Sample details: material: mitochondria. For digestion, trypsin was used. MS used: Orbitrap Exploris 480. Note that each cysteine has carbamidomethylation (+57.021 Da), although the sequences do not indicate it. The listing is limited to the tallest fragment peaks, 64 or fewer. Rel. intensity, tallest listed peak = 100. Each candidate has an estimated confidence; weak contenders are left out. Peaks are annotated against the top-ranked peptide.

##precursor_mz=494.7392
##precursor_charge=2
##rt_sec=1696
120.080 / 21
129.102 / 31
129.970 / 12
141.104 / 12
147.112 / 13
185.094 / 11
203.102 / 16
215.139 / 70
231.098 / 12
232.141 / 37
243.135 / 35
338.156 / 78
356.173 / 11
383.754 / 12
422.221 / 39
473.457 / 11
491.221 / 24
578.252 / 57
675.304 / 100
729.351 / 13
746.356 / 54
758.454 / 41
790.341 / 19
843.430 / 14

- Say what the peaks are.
  - y2, 232.141
- y5, 491.221
- y6, 578.252
- y7, 675.304
- y7++, 338.156
- b2, 243.135
- a2, 215.139
- internal PS, 185.094

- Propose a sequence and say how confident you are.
  EIAPSGSN(+0.98)GR
Match confidence: confident

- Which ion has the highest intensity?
  Ion y7 is the peak at m/z 675.304: the last 7 residues (PSGSNGR), charge 1+.